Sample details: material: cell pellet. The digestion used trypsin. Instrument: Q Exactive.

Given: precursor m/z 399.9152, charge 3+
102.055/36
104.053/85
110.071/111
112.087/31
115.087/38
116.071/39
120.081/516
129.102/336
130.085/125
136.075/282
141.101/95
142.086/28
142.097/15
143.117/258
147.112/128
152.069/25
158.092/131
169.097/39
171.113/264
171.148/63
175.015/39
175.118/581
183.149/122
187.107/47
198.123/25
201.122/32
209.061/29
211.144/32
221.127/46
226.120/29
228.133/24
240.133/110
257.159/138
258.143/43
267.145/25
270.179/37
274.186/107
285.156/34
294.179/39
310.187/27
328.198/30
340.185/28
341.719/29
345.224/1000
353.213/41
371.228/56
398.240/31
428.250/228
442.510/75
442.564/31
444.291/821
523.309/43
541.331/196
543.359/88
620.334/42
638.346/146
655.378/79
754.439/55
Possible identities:
* KELGLNVVAVR - 99%
Molecular formula: C53H96N16O15; Calculated mass: 1196.7241 Da; Precursor mass error: -0.3 ppm; Explained intensity: 63%; Backbone bonds with an ion: 9 of 10; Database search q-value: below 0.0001; Neutral mass: 1196.724 Da; Residues whose order the peaks leave open: K1-E2
Interpreted peaks:
immonium E: 102.055
immonium R-17: 112.087
int(LG-28): 143.117
y(1)-17: 158.092
int(LG): 171.113
y(1): 175.118
int(LN): 228.133
b(2)-18: 240.133
y(2)-17: 257.159
b(2): 258.143
int(VVA): 270.179
y(2): 274.186
int(GLN): 285.156
y(3): 345.224
b(3)-18: 353.213
b(3): 371.228
int(LGLN): 398.240
b(4): 428.250
y(4): 444.291
b(5): 541.331
y(5): 543.359
b(6)-17: 638.346
b(6): 655.378
b(7): 754.439